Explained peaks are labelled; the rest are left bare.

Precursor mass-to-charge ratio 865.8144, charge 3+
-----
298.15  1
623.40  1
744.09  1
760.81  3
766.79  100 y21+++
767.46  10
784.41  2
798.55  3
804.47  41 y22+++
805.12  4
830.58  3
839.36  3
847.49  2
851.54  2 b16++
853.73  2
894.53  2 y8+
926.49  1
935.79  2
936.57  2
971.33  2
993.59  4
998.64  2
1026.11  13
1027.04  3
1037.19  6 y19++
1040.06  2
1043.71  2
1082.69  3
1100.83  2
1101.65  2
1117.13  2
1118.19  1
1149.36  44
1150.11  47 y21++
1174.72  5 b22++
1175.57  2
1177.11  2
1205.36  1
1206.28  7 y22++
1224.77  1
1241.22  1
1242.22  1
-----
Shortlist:
* LALPQSDASLLSR(+6.02)DEVASLLFDPK(+4.03) (99%)
Mods: a heavy SILAC label on R13 and a SILAC label on K24 | Error: +0.5 ppm | Explained intensity: 62% | Backbone bonds with an ion: 5 of 23 | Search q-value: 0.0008 | Protein's organism: Homo sapiens

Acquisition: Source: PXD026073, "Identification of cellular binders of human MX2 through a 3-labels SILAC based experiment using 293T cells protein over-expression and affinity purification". Material from Homo sapiens was analysed. The sample: strain: 293T; material: cell lysate; extract: streptavidin affinity purification. Protease used: trypsin. MS instrument: LTQ Orbitrap Velos. Expect fragment mass errors of up to 0.5 m/z.